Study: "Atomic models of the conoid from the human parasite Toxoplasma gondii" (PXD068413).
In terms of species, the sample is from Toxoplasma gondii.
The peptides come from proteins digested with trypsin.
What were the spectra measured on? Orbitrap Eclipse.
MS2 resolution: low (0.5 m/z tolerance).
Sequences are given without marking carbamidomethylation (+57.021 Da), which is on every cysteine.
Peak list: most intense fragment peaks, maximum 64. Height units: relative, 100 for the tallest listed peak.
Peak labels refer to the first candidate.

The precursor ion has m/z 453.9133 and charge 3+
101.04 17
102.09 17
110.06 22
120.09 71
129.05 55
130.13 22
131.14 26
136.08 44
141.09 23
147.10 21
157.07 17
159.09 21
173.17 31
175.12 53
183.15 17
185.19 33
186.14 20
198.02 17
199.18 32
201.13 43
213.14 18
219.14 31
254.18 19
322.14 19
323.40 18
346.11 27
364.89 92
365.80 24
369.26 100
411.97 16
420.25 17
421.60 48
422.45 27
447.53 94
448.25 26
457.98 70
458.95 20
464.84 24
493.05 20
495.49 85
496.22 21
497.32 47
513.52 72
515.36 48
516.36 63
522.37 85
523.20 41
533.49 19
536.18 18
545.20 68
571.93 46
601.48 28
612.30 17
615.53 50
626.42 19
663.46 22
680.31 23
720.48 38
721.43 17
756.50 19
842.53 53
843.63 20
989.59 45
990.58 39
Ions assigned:
369.26: y3
495.49: y8 2+
120.09: imm F
545.20: y9 2+ or b10 2+
842.53: y7
175.12: y1
421.60: y7 2+
497.32: y4
989.59: y8
185.19: y3 2+
601.48: y10 2+
448.25: precursor-H2O 3+
131.14: a2
141.09: b2-H2O
159.09: b2
496.22: b9 2+
843.63: y7 iso1
254.18: b3-H2O or y2-H2O
626.42: y5
157.07: y1-H2O
Candidate: ASLVFSEEKPPR, very high
Modifications: none
Chemical formula: C61H98N16O19
Precursor error: -1.0 ppm
Share of listed intensity explained: 36%
Cleavages seen: 7 of 11
Taxon: Toxoplasma gondii
Observed mass: 1358.718 Da